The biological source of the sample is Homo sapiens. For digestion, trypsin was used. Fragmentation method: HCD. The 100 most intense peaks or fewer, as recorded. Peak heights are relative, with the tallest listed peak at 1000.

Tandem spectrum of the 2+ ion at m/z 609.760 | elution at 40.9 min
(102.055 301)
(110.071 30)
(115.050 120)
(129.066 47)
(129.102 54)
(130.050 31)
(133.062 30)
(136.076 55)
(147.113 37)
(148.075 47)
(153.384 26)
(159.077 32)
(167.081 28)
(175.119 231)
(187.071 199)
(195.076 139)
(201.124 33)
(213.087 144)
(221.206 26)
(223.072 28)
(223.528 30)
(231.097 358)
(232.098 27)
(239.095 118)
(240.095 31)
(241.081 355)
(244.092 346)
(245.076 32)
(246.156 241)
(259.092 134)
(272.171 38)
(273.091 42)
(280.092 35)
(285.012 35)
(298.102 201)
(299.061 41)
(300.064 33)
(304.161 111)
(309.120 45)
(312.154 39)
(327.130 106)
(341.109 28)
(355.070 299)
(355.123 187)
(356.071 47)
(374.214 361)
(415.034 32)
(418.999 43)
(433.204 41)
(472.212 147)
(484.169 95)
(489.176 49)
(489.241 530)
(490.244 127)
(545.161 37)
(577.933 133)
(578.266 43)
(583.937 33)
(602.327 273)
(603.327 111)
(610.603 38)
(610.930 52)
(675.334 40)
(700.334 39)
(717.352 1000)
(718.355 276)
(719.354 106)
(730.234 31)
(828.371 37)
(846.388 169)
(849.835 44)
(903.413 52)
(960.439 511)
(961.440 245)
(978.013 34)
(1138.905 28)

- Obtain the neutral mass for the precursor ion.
  1217.505 Da, found by subtracting 1.00728 from the m/z and multiplying the difference by 2.

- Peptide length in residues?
  Residues: 11.

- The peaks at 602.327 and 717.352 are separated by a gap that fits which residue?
  gap=115.025; residue=asparagine (N) with deamidation; residue mass=115.027

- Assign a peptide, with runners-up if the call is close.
  EEGGEN[Deamidated]LDQAR
Match confidence: 0.90

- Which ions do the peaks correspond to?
  717.352 y6
489.241 y4
960.439 y9
374.214 y3
231.097 a2
241.081 b2-18
244.092 internal DQ
102.055 a1
718.355 y6 iso1
602.327 y5
961.440 y9 iso1
246.156 y2
175.119 y1
298.102 b3-18
187.071 internal EG
355.123 b4-18
846.388 y7
472.212 y4-17
259.092 b2
490.244 y4 iso1
115.050 internal GG
603.327 y5 iso1
719.354 y6 iso2
484.169 b5-18
903.413 y8
245.076 internal EN[Deamidated]
159.077 internal EG-28
232.098 a2 iso1

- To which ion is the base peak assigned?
  m/z 717.352 corresponds to y6, i.e. the last 6 residues (NLDQAR), charge 1+.

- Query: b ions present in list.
  b2.